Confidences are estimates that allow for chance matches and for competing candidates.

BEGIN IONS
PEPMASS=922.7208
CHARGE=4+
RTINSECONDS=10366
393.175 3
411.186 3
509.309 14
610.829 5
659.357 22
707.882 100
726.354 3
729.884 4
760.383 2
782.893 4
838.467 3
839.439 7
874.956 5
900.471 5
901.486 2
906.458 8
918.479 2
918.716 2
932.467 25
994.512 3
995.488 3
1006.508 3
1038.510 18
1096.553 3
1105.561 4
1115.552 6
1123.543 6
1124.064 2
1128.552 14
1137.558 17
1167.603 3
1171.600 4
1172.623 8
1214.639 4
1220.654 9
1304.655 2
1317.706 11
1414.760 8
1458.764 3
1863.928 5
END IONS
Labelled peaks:
411.19 → internal PDPT
509.31 → y5+
610.83 → y12++
659.36 → y13++
707.88 → y14++
726.35 → b12++
782.89 → b13++
838.47 → y8+
839.44 → b14++
874.96 → b15++
932.47 → b16++
1038.51 → b18++
1128.55 → b20-H2O++
1137.56 → b20++
1167.60 → b10+
1220.65 → y12+
1304.66 → b11+
1317.71 → y13+
1414.76 → y14+
1863.93 → b16+
Best match: DSERPEIVLQHM(ox)LIADPDPTPPPEGVSLEPPAPK, probability 0.90
Elemental formula: C163H259N41O54S; Precursor error: +1.1 ppm; Share of listed intensity explained: 78%; Backbone bonds with an ion: 13 of 33; Neutral mass: 3686.854 Da; Residues the ladder does not order: D1-Q10, P17-D18, P19-T20, P23-V26, S27-E29, P30-K34

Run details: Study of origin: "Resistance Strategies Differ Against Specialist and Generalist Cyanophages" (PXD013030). Sample conditions: organism: Synechococcus; treatment: cyanophage infection. Digestion of the proteins employed trypsin. Setup: Q Exactive, HCD.